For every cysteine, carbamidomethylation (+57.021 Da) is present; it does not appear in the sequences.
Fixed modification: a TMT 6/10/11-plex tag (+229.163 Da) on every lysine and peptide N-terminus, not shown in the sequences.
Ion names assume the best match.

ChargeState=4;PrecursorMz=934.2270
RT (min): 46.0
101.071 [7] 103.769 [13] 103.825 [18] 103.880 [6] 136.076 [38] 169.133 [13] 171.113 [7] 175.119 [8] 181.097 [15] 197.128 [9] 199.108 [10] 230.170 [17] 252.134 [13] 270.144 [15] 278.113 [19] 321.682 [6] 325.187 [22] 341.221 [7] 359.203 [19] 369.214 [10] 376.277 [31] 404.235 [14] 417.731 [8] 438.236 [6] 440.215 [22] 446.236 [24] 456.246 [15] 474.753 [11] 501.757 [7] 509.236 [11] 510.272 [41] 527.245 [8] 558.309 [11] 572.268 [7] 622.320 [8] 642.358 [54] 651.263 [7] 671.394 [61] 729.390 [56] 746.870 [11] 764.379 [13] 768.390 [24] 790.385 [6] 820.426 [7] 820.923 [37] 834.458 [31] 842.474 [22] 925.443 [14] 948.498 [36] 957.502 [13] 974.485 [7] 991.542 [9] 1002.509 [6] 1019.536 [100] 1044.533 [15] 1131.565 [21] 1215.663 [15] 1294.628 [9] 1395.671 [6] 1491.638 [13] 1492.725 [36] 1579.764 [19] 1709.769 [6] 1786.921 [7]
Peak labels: 175.119 [y1] | 359.203 [y3] | 446.236 [y4] | 642.358 [y6] | 321.682 [y6 2+] | 729.390 [y7] | 842.474 [y8] | 957.502 [y9] | 1044.533 [y10] | 1131.565 [y11] | 1294.628 [y12] | 1395.671 [y13] | 1492.725 [y14] | 746.870 [y14 2+] | 1579.764 [y15] | 790.385 [y15 2+] | 974.485 [y19 2+] | 404.235 [b2] | 558.309 [b4] | 671.394 [b5] | 834.458 [b6] | 948.498 [b7] | 1019.536 [b8] | 1215.663 [b10] | 1786.921 [b15] | 1002.509 [b8-NH3] | 991.542 [a8] | 169.133 [PV-CO internal] | 171.113 [GL internal] | 181.097 [PT-H2O internal] | 197.128 [PV internal] | 199.108 [PT internal] | 252.134 [PTA-H2O internal] | 270.144 [PTA internal] | 278.113 [YN internal] | 325.187 [PVQ internal] | 369.214 [PTAV internal] | 440.215 [PVQD internal] | 456.246 [PTAVS internal] | 527.245 [PVQDS internal] | 651.263 [PTYSSD internal] | 101.071 [Imm-Q] | 136.076 [Imm-Y] | 230.170 [intact tag]
Proposed peptide: SSPGLYNAPVQDSLQPTAVSPTYSSDISPVSPSR (confidence 0.99)
Mods: only the fixed ones
Elemental formula: C160[13C]4H258N41[15N]O57
Theoretical neutral mass: 3732.8686 Da
Backbone bonds with an ion: 21 of 33
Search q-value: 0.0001
Taxon: Rattus norvegicus
Neutral mass: 3732.879 Da
Order not shown by the fragments: S1-S2, P3-G4, P9-V10, Q11-Q15, P16-V19, P29-V30, P32-S33

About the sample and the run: Sample: Rattus norvegicus. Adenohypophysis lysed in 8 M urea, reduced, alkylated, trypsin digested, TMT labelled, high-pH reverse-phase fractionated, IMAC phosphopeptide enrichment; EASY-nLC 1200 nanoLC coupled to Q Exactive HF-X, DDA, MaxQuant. Recorded for this sample: material: adenohypophysis; multiplexed conditions: negative control and GnRH (gonadorelin) treated. Digestion protease: trypsin. The fragmentation method was HCD.